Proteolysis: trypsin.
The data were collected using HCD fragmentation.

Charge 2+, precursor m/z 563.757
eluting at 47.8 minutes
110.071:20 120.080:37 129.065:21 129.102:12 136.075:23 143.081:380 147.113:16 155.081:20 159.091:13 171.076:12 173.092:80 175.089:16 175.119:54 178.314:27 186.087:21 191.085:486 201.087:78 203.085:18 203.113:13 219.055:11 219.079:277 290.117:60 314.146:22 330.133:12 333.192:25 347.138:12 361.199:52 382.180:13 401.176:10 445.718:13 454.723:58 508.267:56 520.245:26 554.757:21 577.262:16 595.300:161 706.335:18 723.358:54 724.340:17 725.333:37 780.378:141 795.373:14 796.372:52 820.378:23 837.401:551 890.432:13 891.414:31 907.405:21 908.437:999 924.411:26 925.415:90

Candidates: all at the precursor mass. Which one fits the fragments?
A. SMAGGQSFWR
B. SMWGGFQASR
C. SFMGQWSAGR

A
Matched b and y ions per candidate: 13 for A, 6 for B and 2 for C.

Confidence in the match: 99%
Identified fragments:
y1 175.119
y2 361.199
y3 508.267
y4 595.300
y5 723.358
y6 780.378
y7 837.401
y8 908.437
y8++ 454.723
y9++ 520.245
b2 219.079
b3 290.117
b4 347.138
y5-NH3 706.335
y6-NH3++ 382.180
y7-NH3 820.378
y8-H2O 890.432
y8-NH3 891.414
y8-H2O++ 445.718
a2 191.085
precursor-H2O++ 554.757
AG internal 129.065
MA-CO internal 175.089
GQ internal 186.087
MA internal 203.085
AGGQ internal 314.146
imm. F 120.080
imm. W 159.091